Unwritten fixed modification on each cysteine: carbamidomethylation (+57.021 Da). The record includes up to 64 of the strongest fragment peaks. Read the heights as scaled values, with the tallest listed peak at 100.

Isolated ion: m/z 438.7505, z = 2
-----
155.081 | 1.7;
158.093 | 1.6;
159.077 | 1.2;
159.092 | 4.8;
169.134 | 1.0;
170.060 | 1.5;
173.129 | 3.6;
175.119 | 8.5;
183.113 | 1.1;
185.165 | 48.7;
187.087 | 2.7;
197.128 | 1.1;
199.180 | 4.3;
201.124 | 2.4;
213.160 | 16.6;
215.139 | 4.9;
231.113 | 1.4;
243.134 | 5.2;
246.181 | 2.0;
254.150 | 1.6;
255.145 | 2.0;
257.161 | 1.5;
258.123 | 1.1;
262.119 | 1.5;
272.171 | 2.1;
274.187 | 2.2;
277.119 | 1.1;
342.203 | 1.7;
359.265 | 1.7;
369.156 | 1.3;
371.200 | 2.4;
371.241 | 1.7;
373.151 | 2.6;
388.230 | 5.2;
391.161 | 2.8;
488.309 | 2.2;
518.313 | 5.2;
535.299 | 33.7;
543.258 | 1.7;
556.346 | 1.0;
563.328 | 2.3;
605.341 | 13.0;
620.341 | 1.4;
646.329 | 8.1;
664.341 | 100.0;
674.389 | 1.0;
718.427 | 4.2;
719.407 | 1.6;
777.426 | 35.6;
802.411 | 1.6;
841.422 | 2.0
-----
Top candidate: ASLSFVPR
Posterior probability: 0.90
Precursor mass error: -0.1 ppm; Explained intensity: 8%; Backbone bonds with an ion: 5 of 7; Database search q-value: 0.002; Taxon: Aquifex aeolicus; Order not fixed by the main ion series: A1-S2, L3-S4
Peak labels:
y1-17: 158.09
b2: 159.08
y1: 175.12
b3-18: 254.15
y2-17: 255.15
y2: 272.17
y3: 371.24
y4: 518.31
y6: 718.43
Likely interfering peptide: VLEFNVR, 2+, precursor 438.75. Ions: b2 213.16, y2 274.19, b3 342.20, y3 388.23, y4 535.30, y5 664.34, y6 777.43

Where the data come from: Organism(s): Aquifex aeolicus. Experimental condition: strain: VF5; material: cells; medium: SME mineral medium with thiosulfate under H2/CO2; time: late exponential phase; extract: total protein extract (5% SDS), S-Trap digestion. Peptides were produced with trypsin as the protease. Instrument: Q Exactive (fragmentation by HCD).